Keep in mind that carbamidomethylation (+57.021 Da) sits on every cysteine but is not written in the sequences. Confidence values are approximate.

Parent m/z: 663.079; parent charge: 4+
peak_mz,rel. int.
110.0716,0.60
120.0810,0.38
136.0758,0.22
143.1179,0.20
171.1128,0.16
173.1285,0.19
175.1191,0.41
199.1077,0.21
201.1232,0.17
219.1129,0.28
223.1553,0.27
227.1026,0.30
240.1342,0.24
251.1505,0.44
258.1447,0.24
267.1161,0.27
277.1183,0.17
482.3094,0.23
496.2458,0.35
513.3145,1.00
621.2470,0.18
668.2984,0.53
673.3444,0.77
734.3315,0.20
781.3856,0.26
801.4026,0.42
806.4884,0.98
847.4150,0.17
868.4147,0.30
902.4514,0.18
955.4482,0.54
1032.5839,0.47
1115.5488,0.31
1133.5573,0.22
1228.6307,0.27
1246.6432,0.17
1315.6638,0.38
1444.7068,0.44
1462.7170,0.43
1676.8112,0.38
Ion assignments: imm H 110.0716; int(SL-CO) 173.1285; y_1+ 175.1191; int(SL) 201.1232; a_2+ 223.1553; b_2+ 251.1505; y_4+ 513.3145; y_5+ 673.3444; y_6+ 801.4026; y_7+ 902.4514; b_10-H2O+ 1115.5488; b_10+ 1133.5573; b_11-H2O+ 1228.6307; b_11+ 1246.6432; b_12-H2O+ 1315.6638; b_13-H2O+ 1444.7068; b_13+ 1462.7170; b_15+ 1676.8112
ID: HLETLLDHSSLSEVDATQCPQLR
How sure: 0.99
Other possibilities: none close
PTMs: only the fixed ones
Molecular formula: C111H181N33O40S
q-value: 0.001
Protein: Nuclear pore complex protein Nup98-Nup96 (LOC118280944, A0A9R0F2A6)
Residues: 1262-1284
Measured neutral mass: 2648.287 Da
Order not shown by the fragments: H1-L2, E3-S10, S12-E13, V14-D15, P20-L22

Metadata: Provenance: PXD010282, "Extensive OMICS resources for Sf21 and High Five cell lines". Organisms in this study: Spodoptera frugiperda and Trichoplusia ni. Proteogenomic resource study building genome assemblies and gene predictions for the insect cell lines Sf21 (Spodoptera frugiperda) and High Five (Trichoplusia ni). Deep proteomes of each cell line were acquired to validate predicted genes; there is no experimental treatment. The sample: strain: Sf21; material: cells; extract: tryptic peptides, high pH reversed-phase prefractionated; method: MaxQuant Andromeda peak list, HCD FTMS. Proteins were subjected to digestion with trypsin. Processing: isotope clusters collapsed and converted to charge 1; other peaks left as measured.